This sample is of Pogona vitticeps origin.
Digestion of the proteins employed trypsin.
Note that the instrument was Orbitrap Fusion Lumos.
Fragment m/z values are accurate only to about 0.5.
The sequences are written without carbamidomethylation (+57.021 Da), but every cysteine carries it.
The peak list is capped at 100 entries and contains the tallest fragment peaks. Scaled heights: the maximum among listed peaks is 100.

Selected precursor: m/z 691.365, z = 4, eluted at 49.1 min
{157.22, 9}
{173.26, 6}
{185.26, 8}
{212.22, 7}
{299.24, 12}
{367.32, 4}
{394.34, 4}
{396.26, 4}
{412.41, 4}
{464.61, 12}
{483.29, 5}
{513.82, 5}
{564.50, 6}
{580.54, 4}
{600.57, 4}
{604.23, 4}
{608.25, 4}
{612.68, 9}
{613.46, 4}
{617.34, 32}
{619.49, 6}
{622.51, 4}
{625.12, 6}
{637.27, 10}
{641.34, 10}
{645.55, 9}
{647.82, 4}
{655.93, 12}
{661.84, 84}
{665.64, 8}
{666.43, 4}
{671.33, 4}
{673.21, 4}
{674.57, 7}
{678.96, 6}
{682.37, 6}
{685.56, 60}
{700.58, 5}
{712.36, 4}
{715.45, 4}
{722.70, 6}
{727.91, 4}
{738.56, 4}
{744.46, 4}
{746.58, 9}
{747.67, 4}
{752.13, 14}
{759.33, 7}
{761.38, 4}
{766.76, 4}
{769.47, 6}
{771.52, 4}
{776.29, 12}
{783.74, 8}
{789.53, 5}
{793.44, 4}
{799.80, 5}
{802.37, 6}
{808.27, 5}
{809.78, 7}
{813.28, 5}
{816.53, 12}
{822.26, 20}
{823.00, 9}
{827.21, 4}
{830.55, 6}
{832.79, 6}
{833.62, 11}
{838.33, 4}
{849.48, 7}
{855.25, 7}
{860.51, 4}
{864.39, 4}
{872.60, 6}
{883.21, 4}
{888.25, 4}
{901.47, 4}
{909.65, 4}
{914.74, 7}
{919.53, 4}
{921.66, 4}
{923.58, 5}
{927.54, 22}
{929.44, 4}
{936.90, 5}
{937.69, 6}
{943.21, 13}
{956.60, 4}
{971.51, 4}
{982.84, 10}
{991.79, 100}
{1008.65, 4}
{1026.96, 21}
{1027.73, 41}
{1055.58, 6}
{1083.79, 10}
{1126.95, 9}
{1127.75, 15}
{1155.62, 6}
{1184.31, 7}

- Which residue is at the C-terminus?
  The residue is arginine (R).

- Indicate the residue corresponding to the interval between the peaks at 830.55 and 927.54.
  The step is 96.99; proline (P) has residue mass 97.05 and matches it.

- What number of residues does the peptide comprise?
  Its length is 25 residues.

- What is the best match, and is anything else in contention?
  ALNPNSIAPGYNGPLKEVPHEKFNR
ID confidence: high, 99%

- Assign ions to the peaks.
  157.22 -> a2 or y1-H2O | 185.26 -> b2 | 299.24 -> b3 | 396.26 -> b4 | 464.61 -> y7^2+ | 564.50 -> y4 | 661.84 -> y17^3+ | 752.13 -> y20^3+ | 776.29 -> y13^2+ | 822.26 -> y22^3+ | 830.55 -> y6 | 927.54 -> y7 | 943.21 -> y16^2+ | 982.84 -> y17-H2O^2+ | 991.79 -> y17^2+ | 1083.79 -> y19^2+ | 1126.95 -> y20^2+ | 1155.62 -> y9 | 1184.31 -> y21^2+

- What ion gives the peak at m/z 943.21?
  m/z 943.21 is assigned as y16^2+, that is, the last 16 residues (GYNGPLKEVPHEKFNR), charge 2+.

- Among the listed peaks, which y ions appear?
  y4, y6, y7, y9, y13, y16, y17, y19, y20, y21 and y22.